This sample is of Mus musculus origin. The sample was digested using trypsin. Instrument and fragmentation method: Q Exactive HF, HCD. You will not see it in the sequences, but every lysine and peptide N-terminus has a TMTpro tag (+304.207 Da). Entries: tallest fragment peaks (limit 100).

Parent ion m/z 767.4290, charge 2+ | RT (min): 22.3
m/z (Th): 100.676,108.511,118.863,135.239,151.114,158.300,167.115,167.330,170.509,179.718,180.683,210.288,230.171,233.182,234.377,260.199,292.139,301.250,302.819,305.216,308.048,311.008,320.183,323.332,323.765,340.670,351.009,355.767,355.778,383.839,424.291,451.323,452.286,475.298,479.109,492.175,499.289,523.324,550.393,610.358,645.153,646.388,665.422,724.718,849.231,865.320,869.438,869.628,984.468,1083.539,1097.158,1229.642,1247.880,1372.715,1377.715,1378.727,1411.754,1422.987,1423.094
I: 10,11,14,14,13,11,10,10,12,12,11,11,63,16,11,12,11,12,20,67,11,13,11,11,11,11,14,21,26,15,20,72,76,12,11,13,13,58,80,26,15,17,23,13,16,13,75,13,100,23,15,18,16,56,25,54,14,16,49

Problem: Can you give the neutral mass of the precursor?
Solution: A neutral mass of 1532.843 Da follows from (m/z − 1.00728) × 2.

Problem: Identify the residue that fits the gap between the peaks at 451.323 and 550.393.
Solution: The match is valine (V): gap 99.070, residue mass 99.068.

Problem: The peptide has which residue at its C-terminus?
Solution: Lysine, K.

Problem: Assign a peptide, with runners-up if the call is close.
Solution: FASSGDDVK (almost certain)

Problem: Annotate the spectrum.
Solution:
305.216 whole tag
424.291 a(1)
451.323 y(1)
452.286 b(1)
523.324 b(2)
550.393 y(2)
610.358 b(3)
665.422 y(3)
869.438 b(6)
984.468 b(7)
1083.539 b(8)

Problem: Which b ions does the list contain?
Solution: b1, b2, b3, b6, b7 and b8.

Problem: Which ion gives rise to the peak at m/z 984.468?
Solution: The m/z 984.468 peak is b(7), meaning the first 7 residues (FASSGDD), charge 1+.